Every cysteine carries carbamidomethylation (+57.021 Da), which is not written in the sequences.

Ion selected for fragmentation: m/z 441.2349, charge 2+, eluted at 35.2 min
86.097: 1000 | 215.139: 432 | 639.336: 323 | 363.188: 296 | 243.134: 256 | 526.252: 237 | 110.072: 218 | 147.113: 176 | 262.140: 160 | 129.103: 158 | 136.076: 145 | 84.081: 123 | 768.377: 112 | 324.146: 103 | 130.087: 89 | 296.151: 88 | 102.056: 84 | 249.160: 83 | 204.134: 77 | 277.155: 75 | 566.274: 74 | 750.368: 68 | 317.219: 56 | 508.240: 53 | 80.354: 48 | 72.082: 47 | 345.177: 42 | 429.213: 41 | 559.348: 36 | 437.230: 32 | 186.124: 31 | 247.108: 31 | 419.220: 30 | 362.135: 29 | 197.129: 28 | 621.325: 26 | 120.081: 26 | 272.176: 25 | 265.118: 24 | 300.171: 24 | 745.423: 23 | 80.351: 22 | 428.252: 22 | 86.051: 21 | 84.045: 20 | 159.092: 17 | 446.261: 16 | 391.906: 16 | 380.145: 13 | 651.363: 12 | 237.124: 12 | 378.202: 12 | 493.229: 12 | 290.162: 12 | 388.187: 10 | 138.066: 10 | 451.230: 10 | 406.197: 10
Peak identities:
  147.113 y_1 +K
  262.140 y_2 +D
  363.188 y_3 +T
  526.252 y_4 +Y
  639.336 y_5 +L
  768.377 y_6 +E
  243.134 b_2 +LE
  129.103 y_1-18
  130.087 y_1-17
  345.177 y_3-18
  508.240 y_4-18
  621.325 y_5-18
  750.368 y_6-18
  215.139 a_2
  237.124 internal-YT-28
  247.108 internal-YT-18
  249.160 internal-LY-28
  265.118 internal-YT
  277.155 internal-LY
  362.135 internal-YTD-18
  378.202 internal-LYT
  380.145 internal-YTD
  388.187 internal-ELY-18
  406.197 internal-ELY
  493.229 internal-LYTD
  84.045 immonium E-18
  84.081 immonium K-17
  86.097 immonium L/I
  102.056 immonium E
  136.076 immonium Y
Peptide candidates:
1. LELYTDK (confidence 0.99)
Formula: C40H64N8O14 | Monoisotopic mass: 880.4542 Da | Intensity explained: 78% | Bonds covered: 6 of 6 | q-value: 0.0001 | Protein: Crp/Fnr family transcriptional regulator (FUT82_12825, A0A0B7H1V2) | Order not shown by the fragments: none
Further peaks fit a co-eluting peptide: HWIEIGK (2+), giving y_2 204.134, y_3 317.219, b_2 324.146, b_3 437.230, y_4 446.261, y_5 559.348, b_4 566.274, y_6 745.423

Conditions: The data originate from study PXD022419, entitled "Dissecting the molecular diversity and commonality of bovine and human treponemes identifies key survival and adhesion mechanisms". Conditions of this sample: organism: Treponema phagedenis; material: cell pellet. Proteins were proteolysed with trypsin. Instrument of acquisition: Q Exactive.